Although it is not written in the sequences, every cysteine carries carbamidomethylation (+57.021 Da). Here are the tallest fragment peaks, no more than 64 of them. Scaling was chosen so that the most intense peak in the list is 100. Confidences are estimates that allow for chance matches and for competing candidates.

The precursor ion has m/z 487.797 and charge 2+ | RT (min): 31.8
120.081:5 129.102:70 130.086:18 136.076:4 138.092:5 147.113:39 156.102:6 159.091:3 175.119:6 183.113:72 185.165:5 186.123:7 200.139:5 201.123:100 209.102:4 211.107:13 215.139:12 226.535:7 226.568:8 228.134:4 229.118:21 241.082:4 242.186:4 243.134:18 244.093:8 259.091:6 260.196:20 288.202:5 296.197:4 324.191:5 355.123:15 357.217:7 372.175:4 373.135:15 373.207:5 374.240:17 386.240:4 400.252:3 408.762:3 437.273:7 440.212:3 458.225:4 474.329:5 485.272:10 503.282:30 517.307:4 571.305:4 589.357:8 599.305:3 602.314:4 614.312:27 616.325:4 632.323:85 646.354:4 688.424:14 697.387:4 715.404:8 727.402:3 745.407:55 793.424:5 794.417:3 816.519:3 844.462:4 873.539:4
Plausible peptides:
- TGKVDTLIK [confident, 99%]
Modified residues: none | Calculated mass: 973.5808 Da | Share of listed intensity explained: 25% | Bond coverage: 8 of 8 | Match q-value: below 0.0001 | From protein: Cell division protein FtsZ (ftsZ, H9UAH5) | Measured neutral mass: 973.579 Da | Peptide ends: one end was not made by the enzyme | Order taken from the database: none
Annotated peaks:
120.081 5 ?
129.102 70 y(1)-H2O
130.086 18 y(1)-NH3
136.076 4 ?
138.092 5 ?
147.113 39 y(1)
156.102 6 ?
159.091 3 ?
175.119 6 ?
183.113 72 ?
185.165 5 ?
186.123 7 ?
200.139 5 ?
201.123 100 ?
209.102 4 ?
211.107 13 ?
215.139 12 ?
226.535 7 ?
226.568 8 ?
228.134 4 ?
229.118 21 ?
241.082 4 ?
242.186 4 y(2)-H2O
243.134 18 ?
244.093 8 ?
259.091 6 ?
260.196 20 y(2)
288.202 5 ?
296.197 4 ?
324.191 5 ?
355.123 15 ?
357.217 7 ?
372.175 4 ?
373.135 15 ?
373.207 5 ?
374.240 17 ?
386.240 4 b(4)
400.252 3 y(7)-NH3^2+
408.762 3 y(7)^2+
437.273 7 y(8)^2+
440.212 3 ?
458.225 4 ?
474.329 5 y(4)
485.272 10 ?
503.282 30 ?
517.307 4 ?
571.305 4 ?
589.357 8 y(5)
599.305 3 ?
602.314 4 b(6)
614.312 27 ?
616.325 4 ?
632.323 85 ?
646.354 4 ?
688.424 14 y(6)
697.387 4 b(7)-H2O
715.404 8 b(7)
727.402 3 ?
745.407 55 ?
793.424 5 ?
794.417 3 ?
816.519 3 y(7)
844.462 4 ?
873.539 4 y(8)

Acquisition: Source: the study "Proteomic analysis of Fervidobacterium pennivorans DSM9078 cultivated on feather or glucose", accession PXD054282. This sample is of Fervidobacterium pennivorans DSM 9078 origin. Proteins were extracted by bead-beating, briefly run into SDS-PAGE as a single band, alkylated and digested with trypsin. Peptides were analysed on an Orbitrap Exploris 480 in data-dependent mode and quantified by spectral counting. Recorded for this sample: strain: DSM 9078; genome: CP003260. Peptides were produced with trypsin as the protease. The data come from Orbitrap Exploris 480.